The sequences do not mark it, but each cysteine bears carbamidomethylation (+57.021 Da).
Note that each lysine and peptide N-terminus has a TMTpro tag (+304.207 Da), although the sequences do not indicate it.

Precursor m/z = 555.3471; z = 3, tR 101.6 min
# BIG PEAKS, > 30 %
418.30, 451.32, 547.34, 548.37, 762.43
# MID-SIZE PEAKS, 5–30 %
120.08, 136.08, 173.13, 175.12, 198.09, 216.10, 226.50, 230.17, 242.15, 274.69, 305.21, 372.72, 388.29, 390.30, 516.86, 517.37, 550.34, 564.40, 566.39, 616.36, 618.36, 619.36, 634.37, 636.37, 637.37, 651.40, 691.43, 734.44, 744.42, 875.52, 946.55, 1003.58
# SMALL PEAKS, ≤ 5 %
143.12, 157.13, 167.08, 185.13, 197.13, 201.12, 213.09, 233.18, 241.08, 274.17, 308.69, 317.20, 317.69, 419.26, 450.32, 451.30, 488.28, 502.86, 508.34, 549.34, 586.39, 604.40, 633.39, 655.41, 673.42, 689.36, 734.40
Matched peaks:
mz,ion
451.32,y1 +K
548.37,y2 +P
274.69,y2++
418.30,b1 +L
547.34,b2 +E
634.37,b3 +S
762.43,b4 +Q
875.52,b5 +L
946.55,b6 +A
1003.58,b7 +G
550.34,y8-H2O++
616.36,b3-H2O
744.42,b4-H2O
390.30,a1
734.44,a4
157.13,int. LA-CO
185.13,int. LA
198.09,int. SQ-H2O
216.10,int. SQ
242.15,int. QL
305.21,tag ion
Peptide matches: {"LESQLAGIPK": "very high"}
Modified residues: only the fixed ones
Explained intensity: 69%
Protein match: ATP-binding cassette sub-family D member 2 (Abcd2, Q9QY44)

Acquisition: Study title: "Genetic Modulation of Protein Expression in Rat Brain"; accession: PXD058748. Source species: Rattus norvegicus. Sample details: material: whole brain. The protease here was trypsin. The fragmentation method was HCD, and the measurements were made on Orbitrap Fusion.